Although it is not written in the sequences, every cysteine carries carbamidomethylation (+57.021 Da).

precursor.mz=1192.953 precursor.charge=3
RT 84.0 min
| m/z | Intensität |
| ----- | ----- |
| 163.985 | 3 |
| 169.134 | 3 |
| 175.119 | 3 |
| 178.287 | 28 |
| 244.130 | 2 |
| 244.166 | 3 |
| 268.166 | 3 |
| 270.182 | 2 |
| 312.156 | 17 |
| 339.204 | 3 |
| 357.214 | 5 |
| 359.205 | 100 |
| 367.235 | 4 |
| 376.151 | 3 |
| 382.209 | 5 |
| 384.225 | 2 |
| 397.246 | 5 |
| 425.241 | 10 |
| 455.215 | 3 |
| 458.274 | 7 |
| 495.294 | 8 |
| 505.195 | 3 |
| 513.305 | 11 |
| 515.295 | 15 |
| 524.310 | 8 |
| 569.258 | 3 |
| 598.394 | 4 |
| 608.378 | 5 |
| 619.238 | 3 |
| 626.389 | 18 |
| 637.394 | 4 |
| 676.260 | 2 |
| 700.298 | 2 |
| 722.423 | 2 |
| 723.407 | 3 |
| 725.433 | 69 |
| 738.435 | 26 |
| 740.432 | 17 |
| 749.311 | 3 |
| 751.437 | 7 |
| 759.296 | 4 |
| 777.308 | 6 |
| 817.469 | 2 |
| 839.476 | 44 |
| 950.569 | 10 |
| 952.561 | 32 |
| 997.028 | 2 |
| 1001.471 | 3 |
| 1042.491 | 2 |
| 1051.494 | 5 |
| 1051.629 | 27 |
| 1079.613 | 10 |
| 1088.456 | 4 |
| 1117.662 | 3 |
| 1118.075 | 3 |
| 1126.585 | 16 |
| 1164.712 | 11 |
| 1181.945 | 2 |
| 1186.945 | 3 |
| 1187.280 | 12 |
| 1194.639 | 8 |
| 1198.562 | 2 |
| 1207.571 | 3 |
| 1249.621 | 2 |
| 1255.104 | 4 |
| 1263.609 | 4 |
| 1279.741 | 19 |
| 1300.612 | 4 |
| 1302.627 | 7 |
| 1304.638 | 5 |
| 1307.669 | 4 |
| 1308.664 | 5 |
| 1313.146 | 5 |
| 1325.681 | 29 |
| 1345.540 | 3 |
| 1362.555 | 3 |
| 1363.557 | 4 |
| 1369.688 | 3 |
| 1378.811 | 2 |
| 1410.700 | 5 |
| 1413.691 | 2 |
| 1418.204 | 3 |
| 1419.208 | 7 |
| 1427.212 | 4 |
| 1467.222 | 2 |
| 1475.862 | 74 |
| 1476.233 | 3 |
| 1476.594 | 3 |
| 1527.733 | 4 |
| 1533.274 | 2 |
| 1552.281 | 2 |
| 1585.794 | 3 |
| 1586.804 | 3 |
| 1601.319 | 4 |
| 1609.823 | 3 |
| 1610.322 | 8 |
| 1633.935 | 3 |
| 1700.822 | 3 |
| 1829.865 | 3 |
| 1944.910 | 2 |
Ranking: {"GVISK[Formyl]INPIEDMPYDENGTPVDIVLNPLGVPSR": "90%"}
Modified residues: formylation on K5 | Elemental formula: C158H254N40O52S | Theoretical neutral mass: 3575.8181 Da | Bond coverage: 25 of 32 | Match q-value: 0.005 | Protein: DNA-directed RNA polymerase subunit beta (rpoB, P0A8V4) | Position in protein: 1074-1106 | Species: Escherichia coli | Measured neutral mass: 3575.837 Da
Peak annotations: y1 at 175.119, int SK[Formyl] at 244.130, int PLG at 268.166, b3 at 270.182, int PVD at 312.156, b4-18 at 339.204, b4 at 357.214, y3 at 359.205, int PLGV at 367.235, int PYD at 376.151, int NPLG at 382.209, int K[Formyl]IN at 384.225, int PVDI at 425.241, int PIED at 455.215, y4 at 458.274, b5-18 at 495.294, int PYDE at 505.195, b5 at 513.305, y5 at 515.295, int PVDIV at 524.310, a6 at 598.394, b6-18 at 608.378, int PYDEN at 619.238, b6 at 626.389, int PVDIVL at 637.394, int PYDENG at 676.260, b7-18 at 722.423, b7-17 at 723.407, y7 at 725.433, y14(2+) at 738.435, b7 at 740.432, y16(2+) at 817.469, y8 at 839.476, b9 at 950.569, y9 at 952.561, b19-18(2+) at 1042.491, b19(2+) at 1051.494, y10 at 1051.629, b10 at 1079.613, y21-17(2+) at 1118.075, y21(2+) at 1126.585, y11 at 1164.712, parent-18(3+) at 1186.945, parent-17(3+) at 1187.280, b11 at 1194.639, b22-17(2+) at 1198.562, y23(2+) at 1249.621, b23-17(2+) at 1255.104, b23(2+) at 1263.609, y12 at 1279.741, b24-17(2+) at 1304.638, b12-18 at 1307.669, b12-17 at 1308.664, b24(2+) at 1313.146, b12 at 1325.681, b25(2+) at 1369.688, y13 at 1378.811, y26-17(2+) at 1410.700, b26-17(2+) at 1418.204, y26(2+) at 1419.208, y27-18(2+) at 1467.222, y14 at 1475.862, y27(2+) at 1476.233, b14 at 1585.794, b14 13C at 1586.804, b30-17(2+) at 1601.319, b30(2+) at 1609.823, b30(2+) 13C at 1610.322, y16 at 1633.935, b15 at 1700.822, b16 at 1829.865

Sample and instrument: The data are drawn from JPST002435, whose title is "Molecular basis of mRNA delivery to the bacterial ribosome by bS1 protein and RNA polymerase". The sample comes from Escherichia coli. Conditions of this sample: fraction: peptide SEC fraction 6. Cleaved with trypsin. The fragmentation method was HCD, and the measurements were made on Orbitrap Fusion Lumos.